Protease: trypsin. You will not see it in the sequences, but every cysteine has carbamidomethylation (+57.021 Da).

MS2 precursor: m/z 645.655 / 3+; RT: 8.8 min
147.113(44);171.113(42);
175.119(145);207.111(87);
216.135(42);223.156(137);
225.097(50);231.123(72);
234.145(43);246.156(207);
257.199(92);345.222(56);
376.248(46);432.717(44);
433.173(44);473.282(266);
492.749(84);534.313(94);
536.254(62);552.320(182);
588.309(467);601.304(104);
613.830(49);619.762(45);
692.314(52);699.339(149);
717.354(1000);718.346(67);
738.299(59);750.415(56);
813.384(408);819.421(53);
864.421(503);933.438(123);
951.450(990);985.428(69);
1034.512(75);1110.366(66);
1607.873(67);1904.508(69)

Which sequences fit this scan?
1) KKHSAPTSM(ox)SFEDQVAR (99%)

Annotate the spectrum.
175.119 is y_1; 246.156 is y_2; 345.222 is y_3; 473.282 is y_4; 588.309 is y_5; 717.354 is y_6; 864.421 is y_7; 432.717 is y_7²⁺; 951.450 is y_8; 692.314 is y_12²⁺; 257.199 is b_2; 552.320 is b_5; 750.415 is b_7; 492.749 is b_9²⁺; 699.339 is y_6-H2O; 933.438 is y_8-H2O; 376.248 is b_3-H2O; 534.313 is b_5-H2O; 171.113 is int. VA; 225.097 is int. HS; 433.173 is int. PTSM(ox)

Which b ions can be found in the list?
b2, b5, b7 and b9.

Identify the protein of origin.
Coatomer subunit alpha (SMACR_03535, A0A8S8ZZB5), residues 175 to 191.